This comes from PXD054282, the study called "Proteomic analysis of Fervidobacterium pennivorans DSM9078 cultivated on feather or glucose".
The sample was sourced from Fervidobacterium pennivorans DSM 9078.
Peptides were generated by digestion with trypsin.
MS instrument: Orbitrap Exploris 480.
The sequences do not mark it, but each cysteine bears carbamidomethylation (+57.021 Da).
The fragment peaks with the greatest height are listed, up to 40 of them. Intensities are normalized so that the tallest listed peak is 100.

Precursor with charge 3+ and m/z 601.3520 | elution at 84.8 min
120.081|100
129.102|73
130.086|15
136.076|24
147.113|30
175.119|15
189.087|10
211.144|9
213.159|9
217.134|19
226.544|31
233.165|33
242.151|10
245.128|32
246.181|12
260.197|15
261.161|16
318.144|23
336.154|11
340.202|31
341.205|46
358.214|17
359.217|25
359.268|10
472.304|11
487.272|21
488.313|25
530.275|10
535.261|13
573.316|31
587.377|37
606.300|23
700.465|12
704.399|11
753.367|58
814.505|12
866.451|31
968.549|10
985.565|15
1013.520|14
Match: IFKVDTLGNNLVELVK
Confidence in the match: 99%
Chemical formula: C83H140N20O24
Calculated monoisotopic mass: 1801.0349 Da
Explained intensity: 43%
Bond coverage: 10 of 15
Protein's organism: Fervidobacterium pennivorans
Measured neutral mass: 1801.034 Da
Order taken from the database: I1-F2, K3-T6, G8-N9
Identified fragments:
120.081 imm. F
129.102 y1-H2O
130.086 y1-NH3
147.113 y1
233.165 a2
246.181 y2
261.161 b2
359.268 y3
488.313 y4
587.377 y5
700.465 y6
704.399 b6
814.505 y7
968.549 y9-NH3
985.565 y9
Probably co-isolated: TSFLFASWSR [z=2] - y1 175.119, b2 189.087, b3 336.154, y4 535.261, y5 606.300, y6 753.367, y7 866.451, y8 1013.520